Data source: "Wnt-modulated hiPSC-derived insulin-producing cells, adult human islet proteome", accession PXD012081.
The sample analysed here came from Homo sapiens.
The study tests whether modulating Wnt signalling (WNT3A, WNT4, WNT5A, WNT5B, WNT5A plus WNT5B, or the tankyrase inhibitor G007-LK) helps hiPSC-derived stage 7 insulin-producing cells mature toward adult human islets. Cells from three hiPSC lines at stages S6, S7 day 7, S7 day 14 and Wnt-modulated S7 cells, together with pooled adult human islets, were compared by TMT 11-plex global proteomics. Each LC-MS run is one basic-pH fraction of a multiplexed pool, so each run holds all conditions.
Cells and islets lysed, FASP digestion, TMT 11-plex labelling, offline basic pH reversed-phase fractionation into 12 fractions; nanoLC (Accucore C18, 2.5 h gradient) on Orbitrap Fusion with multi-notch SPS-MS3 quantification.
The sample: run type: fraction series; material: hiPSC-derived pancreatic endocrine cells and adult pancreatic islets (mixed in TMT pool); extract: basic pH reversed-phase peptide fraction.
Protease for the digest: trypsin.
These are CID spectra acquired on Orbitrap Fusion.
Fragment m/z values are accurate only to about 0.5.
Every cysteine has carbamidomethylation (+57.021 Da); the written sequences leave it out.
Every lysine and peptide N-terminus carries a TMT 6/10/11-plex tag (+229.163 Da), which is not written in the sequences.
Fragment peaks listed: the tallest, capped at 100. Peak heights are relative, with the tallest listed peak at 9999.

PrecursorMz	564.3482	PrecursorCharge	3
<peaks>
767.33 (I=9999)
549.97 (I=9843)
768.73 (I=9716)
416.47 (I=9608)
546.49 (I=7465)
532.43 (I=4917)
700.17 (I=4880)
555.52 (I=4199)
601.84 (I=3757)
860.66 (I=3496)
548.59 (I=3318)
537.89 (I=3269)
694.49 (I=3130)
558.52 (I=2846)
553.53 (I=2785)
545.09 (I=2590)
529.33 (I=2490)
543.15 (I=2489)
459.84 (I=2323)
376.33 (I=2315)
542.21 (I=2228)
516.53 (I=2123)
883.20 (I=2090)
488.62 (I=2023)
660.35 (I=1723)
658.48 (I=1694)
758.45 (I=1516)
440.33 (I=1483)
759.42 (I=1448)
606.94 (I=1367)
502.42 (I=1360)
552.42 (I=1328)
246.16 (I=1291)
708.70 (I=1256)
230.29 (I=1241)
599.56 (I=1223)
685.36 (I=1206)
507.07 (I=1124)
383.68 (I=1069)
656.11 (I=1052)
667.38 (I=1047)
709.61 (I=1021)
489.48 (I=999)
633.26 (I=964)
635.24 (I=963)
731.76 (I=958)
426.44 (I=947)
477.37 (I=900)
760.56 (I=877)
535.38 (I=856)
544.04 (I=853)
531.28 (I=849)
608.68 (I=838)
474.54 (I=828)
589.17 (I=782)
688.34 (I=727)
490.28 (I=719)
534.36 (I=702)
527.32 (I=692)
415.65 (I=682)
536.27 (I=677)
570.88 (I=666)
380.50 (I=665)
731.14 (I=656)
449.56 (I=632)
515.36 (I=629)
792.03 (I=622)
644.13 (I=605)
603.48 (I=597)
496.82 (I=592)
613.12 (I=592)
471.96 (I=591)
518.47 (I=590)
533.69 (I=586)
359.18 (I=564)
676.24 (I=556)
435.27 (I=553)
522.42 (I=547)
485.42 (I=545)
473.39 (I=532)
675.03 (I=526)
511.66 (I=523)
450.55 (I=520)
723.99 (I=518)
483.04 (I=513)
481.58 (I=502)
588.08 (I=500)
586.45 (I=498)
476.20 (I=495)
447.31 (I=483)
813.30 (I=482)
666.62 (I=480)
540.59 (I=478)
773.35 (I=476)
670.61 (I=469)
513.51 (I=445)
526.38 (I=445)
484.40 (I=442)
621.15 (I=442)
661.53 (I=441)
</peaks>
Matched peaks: 376.33 [y(1) +K], 603.48 [y(3) +NL], 660.35 [y(4) +G], 860.66 [y(6) +SL], 488.62 [y(7)++ +D], 416.47 [b(3)++ +EKD], 459.84 [b(4)++ +S], 516.53 [b(5)++ +L], 545.09 [b(6)++ +G], 601.84 [b(7)++ +N], 558.52 [p-H2O+++], 661.53 [y(4) 13C]
Proposed sequence: EKDSLGNLK
Estimated confidence: almost certain, 99%
Mods: only the fixed ones
Formula: C66[13C]12H134N15[15N]3O22
Precursor mass error: -0.4 ppm
Matched intensity: 21%
Backbone bonds with an ion: 7 of 8
Protein: Nesprin-2 (SYNE2, Q8WXH0)
Organism: Homo sapiens
Measured neutral mass: 1690.023 Da
Order not shown by the fragments: E1-K2